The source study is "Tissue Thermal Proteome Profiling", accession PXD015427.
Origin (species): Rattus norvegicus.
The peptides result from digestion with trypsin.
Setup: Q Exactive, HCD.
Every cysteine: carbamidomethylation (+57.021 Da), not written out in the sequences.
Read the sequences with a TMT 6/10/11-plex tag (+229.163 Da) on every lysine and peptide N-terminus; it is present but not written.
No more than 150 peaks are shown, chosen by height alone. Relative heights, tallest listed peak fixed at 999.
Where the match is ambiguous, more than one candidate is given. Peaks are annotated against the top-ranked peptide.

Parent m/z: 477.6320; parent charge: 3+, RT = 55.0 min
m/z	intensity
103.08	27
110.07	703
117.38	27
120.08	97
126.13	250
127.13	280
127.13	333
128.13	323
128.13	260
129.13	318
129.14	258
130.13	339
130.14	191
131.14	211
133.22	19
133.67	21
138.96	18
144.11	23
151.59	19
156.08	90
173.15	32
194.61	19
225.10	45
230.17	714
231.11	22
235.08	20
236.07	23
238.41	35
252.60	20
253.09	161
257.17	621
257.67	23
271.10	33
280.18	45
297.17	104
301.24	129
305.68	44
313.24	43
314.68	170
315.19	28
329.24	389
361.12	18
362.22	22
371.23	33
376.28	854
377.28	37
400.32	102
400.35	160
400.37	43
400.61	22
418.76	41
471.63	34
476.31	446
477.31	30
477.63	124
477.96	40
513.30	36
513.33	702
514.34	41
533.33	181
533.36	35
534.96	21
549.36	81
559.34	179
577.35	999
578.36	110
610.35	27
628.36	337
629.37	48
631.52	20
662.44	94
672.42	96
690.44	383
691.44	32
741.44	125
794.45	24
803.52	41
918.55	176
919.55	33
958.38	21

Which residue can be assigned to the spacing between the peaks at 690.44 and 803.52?
Gap of 113.08 observed, consistent with residue mass 113.08 for leucine or isoleucine (L/I).

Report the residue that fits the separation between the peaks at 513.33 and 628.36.
The step is 115.03; aspartate (D) has residue mass 115.03 and matches it.

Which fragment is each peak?
- 577.35: b3
- 376.28: y1
- 230.17: intact tag
- 110.07: imm. H
- 513.33: y2
- 257.17: y2^2+
- 329.24: b1
- 690.44: b4
- 130.13: reporter ion
- 628.36: y3
- 127.13: reporter ion
- 128.13: reporter ion
- 129.13: reporter ion
- 127.13: reporter ion
- 128.13: reporter ion
- 129.14: reporter ion
- 126.13: reporter ion
- 131.14: reporter ion
- 130.14: reporter ion
- 559.34: b3-H2O
- 918.55: b6
- 314.68: y3^2+
- 253.09: int. DH
- 301.24: a1
- 741.44: y4
- 477.63: prec^3+
- 578.36: b3 iso1
- 120.08: imm. F
- 672.42: b4-H2O
- 662.44: a4
- 549.36: a3
- 629.37: y3 iso1
- 225.10: int. DH-CO
- 305.68: y3-H2O^2+
- 514.34: y2 iso1
- 803.52: b5
- 418.76: y5-H2O^2+
- 477.96: prec^3+ iso1
- 377.28: y1 iso1
- 471.63: prec-H2O^3+
- 371.23: y4^2+
- 919.55: b6 iso1
- 691.44: b4 iso1
- 315.19: y3^2+ iso1
- 610.35: y3-H2O
- 257.67: y2^2+ iso1
- 362.22: y4-H2O^2+

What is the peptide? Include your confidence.
VFTLLDHK
Confidence in the match: 99%
Other contenders: -

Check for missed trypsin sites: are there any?
Missed sites: 0.

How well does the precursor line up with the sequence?
Error in ppm: +3.0 (calculated m/z 477.6306).

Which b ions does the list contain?
b1, b3, b4, b5 and b6.